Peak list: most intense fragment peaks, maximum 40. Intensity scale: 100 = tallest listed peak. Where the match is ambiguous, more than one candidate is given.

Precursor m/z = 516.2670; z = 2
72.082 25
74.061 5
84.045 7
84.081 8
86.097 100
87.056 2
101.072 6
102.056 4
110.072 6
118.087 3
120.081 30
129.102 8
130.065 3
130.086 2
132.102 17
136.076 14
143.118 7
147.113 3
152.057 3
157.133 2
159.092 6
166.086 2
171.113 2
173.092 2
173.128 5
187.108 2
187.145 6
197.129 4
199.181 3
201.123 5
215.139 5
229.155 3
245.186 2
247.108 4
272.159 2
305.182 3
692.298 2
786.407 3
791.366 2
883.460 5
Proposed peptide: TADDPSLSLI
Posterior probability: 35%
Not ruled out: n/a
Fragment assignments:
- 86.10: imm. L/I
- 132.10: y1
- 74.06: a1
- 173.09: b2
- 245.19: y2

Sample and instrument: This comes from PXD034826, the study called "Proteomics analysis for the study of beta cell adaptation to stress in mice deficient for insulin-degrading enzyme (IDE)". The sample comes from Mus musculus. Sample details: strain: NOD; material: pancreatic islets. The protein sample was treated with trypsin for digestion. The data come from timsTOF. Note that fragments of known charge are reported as if singly charged.